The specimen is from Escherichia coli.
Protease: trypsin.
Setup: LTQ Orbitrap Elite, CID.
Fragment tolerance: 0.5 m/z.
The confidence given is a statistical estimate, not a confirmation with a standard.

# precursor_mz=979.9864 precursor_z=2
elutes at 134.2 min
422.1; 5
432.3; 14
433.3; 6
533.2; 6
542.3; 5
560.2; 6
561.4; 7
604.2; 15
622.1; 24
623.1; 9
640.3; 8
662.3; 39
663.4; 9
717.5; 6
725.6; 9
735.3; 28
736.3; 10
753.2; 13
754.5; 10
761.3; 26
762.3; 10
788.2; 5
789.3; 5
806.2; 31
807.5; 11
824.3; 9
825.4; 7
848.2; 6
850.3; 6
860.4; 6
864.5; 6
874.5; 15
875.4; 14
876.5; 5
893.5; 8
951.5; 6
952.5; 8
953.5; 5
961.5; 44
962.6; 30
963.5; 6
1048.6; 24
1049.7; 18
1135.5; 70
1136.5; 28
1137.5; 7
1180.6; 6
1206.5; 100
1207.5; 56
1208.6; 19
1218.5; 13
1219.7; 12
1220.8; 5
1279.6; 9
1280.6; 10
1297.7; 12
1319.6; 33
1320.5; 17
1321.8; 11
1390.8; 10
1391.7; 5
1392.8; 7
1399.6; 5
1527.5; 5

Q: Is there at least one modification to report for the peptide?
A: No modifications to list.

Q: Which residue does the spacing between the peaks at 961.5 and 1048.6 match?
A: The match is serine (S): gap 87.1, residue mass 87.0.

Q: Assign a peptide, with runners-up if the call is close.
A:
  TYGCGSAIASSSLVTEWVK	0.99

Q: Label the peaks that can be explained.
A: 432.3 [y_3] | 561.4 [y_4] | 662.3 [y_5] | 761.3 [y_6] | 874.5 [y_7] | 961.5 [y_8] | 1048.6 [y_9] | 1135.5 [y_10] | 1206.5 [y_11] | 604.2 [y_11^2+] | 1319.6 [y_12] | 1390.8 [y_13] | 640.3 [b_7] | 753.2 [b_8] | 824.3 [b_9] | 1297.7 [b_14] | 1527.5 [b_16] | 622.1 [b_7-18] | 735.3 [b_8-18] | 806.2 [b_9-18] | 1180.6 [b_13-18] | 1279.6 [b_14-18] | 623.1 [b_7-18 isotope] | 663.4 [y_5 isotope] | 736.3 [b_8-18 isotope] | 762.3 [y_6 isotope] | 962.6 [y_8 isotope] | 1049.7 [y_9 isotope] | 1136.5 [y_10 isotope] | 1207.5 [y_11 isotope] | 1320.5 [y_12 isotope] | 1391.7 [y_13 isotope]

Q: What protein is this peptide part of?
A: Iron-sulfur cluster assembly scaffold protein IscU (iscU, P0ACD6), residues 60 to 78.